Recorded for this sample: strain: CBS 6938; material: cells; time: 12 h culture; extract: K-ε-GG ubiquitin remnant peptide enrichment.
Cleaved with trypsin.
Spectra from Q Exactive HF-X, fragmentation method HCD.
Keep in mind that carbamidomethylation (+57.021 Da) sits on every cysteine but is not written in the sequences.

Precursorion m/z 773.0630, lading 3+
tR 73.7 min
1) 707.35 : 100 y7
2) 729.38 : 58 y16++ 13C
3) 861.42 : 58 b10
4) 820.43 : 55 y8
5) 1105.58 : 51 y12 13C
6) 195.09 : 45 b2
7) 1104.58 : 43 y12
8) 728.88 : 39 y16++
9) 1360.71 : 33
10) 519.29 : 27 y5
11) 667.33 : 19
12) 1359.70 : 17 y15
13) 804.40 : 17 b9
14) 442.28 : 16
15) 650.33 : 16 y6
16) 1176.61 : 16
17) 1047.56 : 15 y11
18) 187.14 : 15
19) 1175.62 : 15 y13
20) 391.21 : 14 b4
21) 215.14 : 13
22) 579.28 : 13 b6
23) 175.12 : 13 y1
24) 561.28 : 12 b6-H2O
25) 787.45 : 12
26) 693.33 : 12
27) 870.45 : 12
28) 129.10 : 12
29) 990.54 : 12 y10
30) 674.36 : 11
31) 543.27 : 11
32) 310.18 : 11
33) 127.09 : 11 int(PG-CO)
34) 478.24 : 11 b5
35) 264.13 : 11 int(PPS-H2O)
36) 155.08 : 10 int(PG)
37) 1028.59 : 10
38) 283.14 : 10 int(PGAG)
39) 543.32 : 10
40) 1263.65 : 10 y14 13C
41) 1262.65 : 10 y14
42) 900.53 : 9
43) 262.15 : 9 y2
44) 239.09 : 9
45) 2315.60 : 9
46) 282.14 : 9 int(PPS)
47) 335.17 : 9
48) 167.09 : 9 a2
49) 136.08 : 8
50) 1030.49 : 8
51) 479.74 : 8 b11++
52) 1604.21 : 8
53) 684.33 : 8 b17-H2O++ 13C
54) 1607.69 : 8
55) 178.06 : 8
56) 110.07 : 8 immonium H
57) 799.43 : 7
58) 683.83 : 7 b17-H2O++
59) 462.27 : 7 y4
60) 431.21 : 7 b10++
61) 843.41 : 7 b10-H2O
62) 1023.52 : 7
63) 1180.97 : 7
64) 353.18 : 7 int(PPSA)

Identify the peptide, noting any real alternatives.
GHPVSTPGAGPPSAGGGLLGMGSISR
P(correct): 99%

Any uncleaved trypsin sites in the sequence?
No, none.

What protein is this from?
Protein kinase sch9 (A0A0F7SGV1), residues 213 to 238.

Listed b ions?
b2, b4, b5, b6, b9, b10 and b11.

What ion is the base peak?
The signal at m/z 707.35 is annotated y7: the last 7 residues (GMGSISR), charge 1+.